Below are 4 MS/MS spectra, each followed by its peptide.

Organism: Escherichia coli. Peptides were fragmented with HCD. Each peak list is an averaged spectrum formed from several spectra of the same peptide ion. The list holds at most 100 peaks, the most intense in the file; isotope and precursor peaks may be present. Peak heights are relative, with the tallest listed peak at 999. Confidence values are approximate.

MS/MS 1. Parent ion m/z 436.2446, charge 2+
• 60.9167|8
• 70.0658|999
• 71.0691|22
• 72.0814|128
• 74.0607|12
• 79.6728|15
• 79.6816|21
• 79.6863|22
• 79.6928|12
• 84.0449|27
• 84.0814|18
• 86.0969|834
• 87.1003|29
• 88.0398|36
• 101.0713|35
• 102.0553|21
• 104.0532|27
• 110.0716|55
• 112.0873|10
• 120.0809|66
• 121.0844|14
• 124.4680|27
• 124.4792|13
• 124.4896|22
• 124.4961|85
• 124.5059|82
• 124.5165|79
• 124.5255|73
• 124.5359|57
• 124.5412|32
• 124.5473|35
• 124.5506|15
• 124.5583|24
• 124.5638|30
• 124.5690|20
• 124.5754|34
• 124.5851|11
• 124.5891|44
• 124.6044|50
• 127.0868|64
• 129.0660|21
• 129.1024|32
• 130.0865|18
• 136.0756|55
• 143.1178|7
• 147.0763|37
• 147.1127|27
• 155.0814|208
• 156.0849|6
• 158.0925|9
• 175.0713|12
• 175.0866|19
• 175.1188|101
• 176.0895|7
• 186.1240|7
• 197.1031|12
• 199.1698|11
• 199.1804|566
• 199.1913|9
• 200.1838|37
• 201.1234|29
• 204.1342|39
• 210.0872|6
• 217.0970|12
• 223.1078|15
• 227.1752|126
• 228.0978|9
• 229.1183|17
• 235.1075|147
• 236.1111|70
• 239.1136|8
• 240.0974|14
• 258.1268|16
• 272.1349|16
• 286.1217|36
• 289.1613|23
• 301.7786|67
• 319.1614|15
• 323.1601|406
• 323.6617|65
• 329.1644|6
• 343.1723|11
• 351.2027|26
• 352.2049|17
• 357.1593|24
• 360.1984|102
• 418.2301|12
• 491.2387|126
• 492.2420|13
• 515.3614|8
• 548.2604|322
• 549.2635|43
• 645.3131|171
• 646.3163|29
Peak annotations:
| m/z | ion |
|---|---|
| 175.1188 | y1 |
| 289.1613 | y2 |
| 360.1984 | y3 |
| 491.2387 | y4 |
| 548.2604 | y5 |
| 645.3131 | y6 |
| 323.1601 | y6²⁺ |
| 227.1752 | b2 |
| 158.0925 | y1-NH3 |
| 272.1349 | y2-NH3 |
| 343.1723 | y3-NH3 |
| 199.1804 | a2 |
| 127.0868 | internal PG-CO |
| 155.0814 | internal PG |
| 286.1217 | internal PGM |
| 357.1593 | internal PGMA |
| 70.0658 | P immonium |
| 86.0969 | L/I immonium |
| 104.0532 | M immonium |
| 112.0873 | R-NH3 immonium |
| 71.0691 | P immonium M+1 |
| 87.1003 | L/I immonium M+1 |
| 156.0849 | internal PG M+1 |
| 200.1838 | a2 M+1 |
| 323.6617 | y6²⁺ M+1 |
| 492.2420 | y4 M+1 |
| 549.2635 | y5 M+1 |
| 646.3163 | y6 M+1 |
Proposed peptide: LLPGMANR
ID confidence: 0.99
Alternative assignments: none in contention

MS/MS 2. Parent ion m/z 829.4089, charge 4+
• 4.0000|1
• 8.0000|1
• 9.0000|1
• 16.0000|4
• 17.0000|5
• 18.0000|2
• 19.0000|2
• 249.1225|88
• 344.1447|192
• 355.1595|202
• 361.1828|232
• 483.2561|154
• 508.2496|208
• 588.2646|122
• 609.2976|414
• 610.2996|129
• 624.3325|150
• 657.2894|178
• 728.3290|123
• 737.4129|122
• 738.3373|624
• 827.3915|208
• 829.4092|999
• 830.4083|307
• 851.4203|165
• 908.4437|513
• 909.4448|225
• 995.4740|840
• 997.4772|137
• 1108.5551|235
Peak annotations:
| m/z | ion |
|---|---|
| 361.1828 | y3 |
| 508.2496 | y4 |
| 609.2976 | y5 |
| 738.3373 | y6 |
| 851.4203 | y7 |
| 908.4437 | y8 |
| 995.4740 | y9 |
| 1108.5551 | y10 |
| 588.2646 | b5 |
| 728.3290 | b7-H2O |
| 827.3915 | b8-H2O |
| 829.4092 | p⁴⁺ |
| 249.1225 | internal TF |
| 344.1447 | internal DEV |
| 355.1595 | internal PGAE |
| 610.2996 | y5 M+1 |
| 909.4448 | y8 M+1 |
Proposed peptide: MLDEVASVPGAEGVLLTFDDFLSGIETFGER
ID confidence: 0.90
Alternative assignments: none in contention

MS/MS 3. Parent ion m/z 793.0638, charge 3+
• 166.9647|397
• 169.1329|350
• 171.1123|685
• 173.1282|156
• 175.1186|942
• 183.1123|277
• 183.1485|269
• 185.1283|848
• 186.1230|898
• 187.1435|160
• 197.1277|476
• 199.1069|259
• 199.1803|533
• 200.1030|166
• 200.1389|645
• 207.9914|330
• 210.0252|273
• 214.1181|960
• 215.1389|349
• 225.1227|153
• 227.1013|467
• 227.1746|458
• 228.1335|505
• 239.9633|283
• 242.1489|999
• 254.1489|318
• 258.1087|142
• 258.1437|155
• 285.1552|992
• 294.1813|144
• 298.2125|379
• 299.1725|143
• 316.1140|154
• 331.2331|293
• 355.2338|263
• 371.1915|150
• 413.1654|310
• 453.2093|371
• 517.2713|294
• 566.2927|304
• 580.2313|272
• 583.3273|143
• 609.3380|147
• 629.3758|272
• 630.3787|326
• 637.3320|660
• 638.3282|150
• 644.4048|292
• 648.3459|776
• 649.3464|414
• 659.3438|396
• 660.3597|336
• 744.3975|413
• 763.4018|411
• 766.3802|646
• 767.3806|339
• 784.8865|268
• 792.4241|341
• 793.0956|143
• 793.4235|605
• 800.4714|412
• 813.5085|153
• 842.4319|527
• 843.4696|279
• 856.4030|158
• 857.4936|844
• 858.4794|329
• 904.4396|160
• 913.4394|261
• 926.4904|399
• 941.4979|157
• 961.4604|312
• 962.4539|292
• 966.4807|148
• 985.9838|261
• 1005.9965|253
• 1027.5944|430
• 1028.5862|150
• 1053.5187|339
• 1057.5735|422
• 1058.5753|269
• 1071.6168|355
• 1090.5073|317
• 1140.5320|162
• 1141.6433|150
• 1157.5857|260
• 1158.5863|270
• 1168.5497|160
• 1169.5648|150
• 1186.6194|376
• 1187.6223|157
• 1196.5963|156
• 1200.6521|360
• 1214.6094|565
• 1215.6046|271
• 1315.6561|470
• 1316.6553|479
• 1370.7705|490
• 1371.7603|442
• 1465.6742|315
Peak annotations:
| m/z | ion |
|---|---|
| 175.1186 | y1 |
| 453.2093 | y3 |
| 566.2927 | y4 |
| 637.3320 | y5 |
| 766.3802 | y6 |
| 966.4807 | y8 |
| 1053.5187 | y9 |
| 1168.5497 | y10 |
| 1465.6742 | y13 |
| 227.1746 | b2 |
| 199.1803 | a2 |
| 638.3282 | y5 M+1 |
| 767.3806 | y6 M+1 |
| 1169.5648 | y10 M+1 |
Proposed peptide: LLVAASN(deam)ELPEADSSLEALYDR
ID confidence: 0.99
Alternative assignments: none in contention

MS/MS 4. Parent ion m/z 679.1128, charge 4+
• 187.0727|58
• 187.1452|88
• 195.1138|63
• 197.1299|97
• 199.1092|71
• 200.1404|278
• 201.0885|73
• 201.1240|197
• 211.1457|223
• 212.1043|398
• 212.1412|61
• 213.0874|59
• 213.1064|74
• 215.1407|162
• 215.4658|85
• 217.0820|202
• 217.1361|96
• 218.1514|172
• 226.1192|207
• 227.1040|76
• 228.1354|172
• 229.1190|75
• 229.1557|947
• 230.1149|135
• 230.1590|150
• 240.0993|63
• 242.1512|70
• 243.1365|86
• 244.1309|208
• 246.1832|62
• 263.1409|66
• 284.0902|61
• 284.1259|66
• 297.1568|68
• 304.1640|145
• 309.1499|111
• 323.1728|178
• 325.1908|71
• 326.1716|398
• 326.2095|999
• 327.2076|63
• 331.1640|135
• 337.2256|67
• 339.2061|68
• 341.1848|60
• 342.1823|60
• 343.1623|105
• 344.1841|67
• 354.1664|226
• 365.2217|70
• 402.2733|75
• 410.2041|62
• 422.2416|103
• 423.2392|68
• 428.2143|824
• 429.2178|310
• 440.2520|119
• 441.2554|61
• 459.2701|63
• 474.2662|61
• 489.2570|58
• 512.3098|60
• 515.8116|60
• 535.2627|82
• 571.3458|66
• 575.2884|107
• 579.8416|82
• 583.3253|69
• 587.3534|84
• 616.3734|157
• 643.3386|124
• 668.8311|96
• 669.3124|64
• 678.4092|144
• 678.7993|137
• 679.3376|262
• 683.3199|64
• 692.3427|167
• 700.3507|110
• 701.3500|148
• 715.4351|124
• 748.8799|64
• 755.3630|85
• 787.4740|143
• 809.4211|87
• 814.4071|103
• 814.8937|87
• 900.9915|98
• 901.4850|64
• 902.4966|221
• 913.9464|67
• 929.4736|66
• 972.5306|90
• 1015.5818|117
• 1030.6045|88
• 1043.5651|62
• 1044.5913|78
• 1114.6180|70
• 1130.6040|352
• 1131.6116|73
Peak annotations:
| m/z | ion |
|---|---|
| 246.1832 | y2 |
| 616.3734 | y5 |
| 715.4351 | y6 |
| 422.2416 | y7²⁺ |
| 972.5306 | y8 |
| 1043.5651 | y9 |
| 1114.6180 | y10 |
| 215.1407 | b2 |
| 229.1557 | y2-NH3 |
| 197.1299 | b2-H2O |
| 512.3098 | b5-H2O |
| 187.1452 | a2 |
| 230.1590 | y2-NH3 M+1 |
Proposed peptide: LTTLTPFAPALTDEQAAEQVEIQVK
ID confidence: 0.90
Alternative assignments: none in contention